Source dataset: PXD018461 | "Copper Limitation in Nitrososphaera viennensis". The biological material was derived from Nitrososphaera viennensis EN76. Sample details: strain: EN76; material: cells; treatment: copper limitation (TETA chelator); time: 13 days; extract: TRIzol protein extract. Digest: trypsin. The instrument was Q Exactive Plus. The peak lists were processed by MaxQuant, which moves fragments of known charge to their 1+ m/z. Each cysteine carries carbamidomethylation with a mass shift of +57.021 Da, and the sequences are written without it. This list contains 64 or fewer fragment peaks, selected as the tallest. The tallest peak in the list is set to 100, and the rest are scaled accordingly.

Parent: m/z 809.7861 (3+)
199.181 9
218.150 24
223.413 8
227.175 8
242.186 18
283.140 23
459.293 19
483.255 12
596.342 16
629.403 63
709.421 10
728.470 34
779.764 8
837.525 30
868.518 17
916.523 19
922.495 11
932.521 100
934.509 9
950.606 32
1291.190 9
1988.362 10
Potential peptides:
1) IKPGQTVLIMGGGSGVGM[Oxidation]VGIQIAK | tentative, 45%
2) IKPGQTVLIM[Oxidation]GGGSGVGMVGIQIAK | tentative, 45%
Protein's organism: Nitrososphaera viennensis
Identified fragments for the first candidate: 199.18 [int. LI-CO]; 218.15 [y2]; 227.18 [int. LI]; 242.19 [b2]; 283.14 [int. PGQ]; 459.29 [y4]; 483.26 [int. PGQTV]; 596.34 [int. PGQTVL]; 629.40 [y6]; 728.47 [y7]; 837.53 [b8]; 932.52 [y9]; 950.61 [b9]